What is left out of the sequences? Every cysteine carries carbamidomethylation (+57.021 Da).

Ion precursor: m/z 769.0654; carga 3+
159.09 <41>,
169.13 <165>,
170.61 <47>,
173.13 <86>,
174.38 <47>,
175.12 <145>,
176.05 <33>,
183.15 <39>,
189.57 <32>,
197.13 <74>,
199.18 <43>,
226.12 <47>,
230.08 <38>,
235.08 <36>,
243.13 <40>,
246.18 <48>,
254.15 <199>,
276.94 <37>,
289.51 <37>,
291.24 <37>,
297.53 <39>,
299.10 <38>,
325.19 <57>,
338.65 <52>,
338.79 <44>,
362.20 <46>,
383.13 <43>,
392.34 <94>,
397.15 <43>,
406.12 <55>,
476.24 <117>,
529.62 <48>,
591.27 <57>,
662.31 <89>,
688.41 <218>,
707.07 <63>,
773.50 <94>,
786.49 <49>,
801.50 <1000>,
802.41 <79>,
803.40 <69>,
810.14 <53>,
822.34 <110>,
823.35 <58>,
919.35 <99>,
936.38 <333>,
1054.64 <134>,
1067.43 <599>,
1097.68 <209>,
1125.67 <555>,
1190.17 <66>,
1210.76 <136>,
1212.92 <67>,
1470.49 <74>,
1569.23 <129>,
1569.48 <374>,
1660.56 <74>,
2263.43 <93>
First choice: FRISLALPVGAIMNCADNSGAK
Certainty: 99%
Alternatives: -
Modified residues: only the fixed ones; Monoisotopic mass: 2304.1719 Da; Precursor error: +1.1 ppm; Explained intensity: 62%; Bonds covered: 11 of 21; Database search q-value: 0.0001; Protein: Large ribosomal subunit protein uL14 (G4V5P5); Location: 14-35; Taxon: Schistosoma mansoni; Residues the ladder does not order: F1-A6, P8-G10, S19-K22
Marked peaks: int PV-CO 169.13, int PV 197.13, int DN 230.08, int PVG 254.15, int PVGA 325.19, y4 362.20, int MNC 406.12, y5 476.24, y6 591.27, y7 662.31, b6 688.41, a7 773.50, b7 801.50, y8 822.34, y9-NH3 919.35, y9 936.38, b10 1054.64, y10 1067.43, a11 1097.68, b11 1125.67

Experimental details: The origin of the sample is Schistosoma mansoni. Sample conditions: material: esophageal fragment; time: adult, 45 days after mouse infection. Digestion was done with trypsin.